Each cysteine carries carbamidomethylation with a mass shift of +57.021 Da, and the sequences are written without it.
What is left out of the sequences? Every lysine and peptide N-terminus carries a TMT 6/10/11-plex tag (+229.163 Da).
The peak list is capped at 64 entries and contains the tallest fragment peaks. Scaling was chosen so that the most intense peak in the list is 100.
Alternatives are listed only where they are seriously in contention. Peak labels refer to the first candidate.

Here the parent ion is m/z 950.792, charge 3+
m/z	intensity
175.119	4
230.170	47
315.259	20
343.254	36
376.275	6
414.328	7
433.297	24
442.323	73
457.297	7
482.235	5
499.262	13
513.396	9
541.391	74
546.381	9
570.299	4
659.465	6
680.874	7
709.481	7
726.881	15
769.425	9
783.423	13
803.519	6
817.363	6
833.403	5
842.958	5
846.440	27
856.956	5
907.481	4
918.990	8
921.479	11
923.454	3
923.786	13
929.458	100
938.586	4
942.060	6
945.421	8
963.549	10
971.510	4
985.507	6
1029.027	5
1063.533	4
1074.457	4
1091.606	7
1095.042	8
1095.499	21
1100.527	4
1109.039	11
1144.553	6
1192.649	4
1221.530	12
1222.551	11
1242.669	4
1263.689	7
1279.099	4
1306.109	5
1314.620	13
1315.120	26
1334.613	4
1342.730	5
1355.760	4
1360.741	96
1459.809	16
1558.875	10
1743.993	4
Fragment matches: 929.458 -> prec-CH4SO+++; 230.170 -> whole tag; 343.254 -> b1; 1095.499 -> b7; 315.259 -> a1; 726.881 -> b8++; 783.423 -> b9++; 499.262 -> y5-CH4SO; 1221.530 -> y11-CH4SO; 921.479 -> b11++; 1109.039 -> b14++; 945.421 -> y9-CH4SO; 457.297 -> b2; 1144.553 -> b15++; 985.507 -> b12++; 817.363 -> y8-CH4SO; 1029.027 -> b13++; 856.956 -> b10++; 833.403 -> b5; 1100.527 -> b14-NH3++; 570.299 -> y6-CH4SO; 175.119 -> y1; 1074.457 -> y10-CH4SO; 1334.613 -> y12-CH4SO
Sequence: INSCEFDKIFEQSCAPGSM[+15.9949]R, 99%
Intensity explained: 40%
Backbone bonds with an ion: 13 of 19
Stretches of unproven order: S3-E5, F6-D7, P16-M19

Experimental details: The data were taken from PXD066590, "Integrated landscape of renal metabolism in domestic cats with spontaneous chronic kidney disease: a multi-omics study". Taxonomy: Felis catus. Recorded for this sample: material: kidney medulla. The digesting enzyme was trypsin. The mass spectrometer was Orbitrap Fusion Lumos.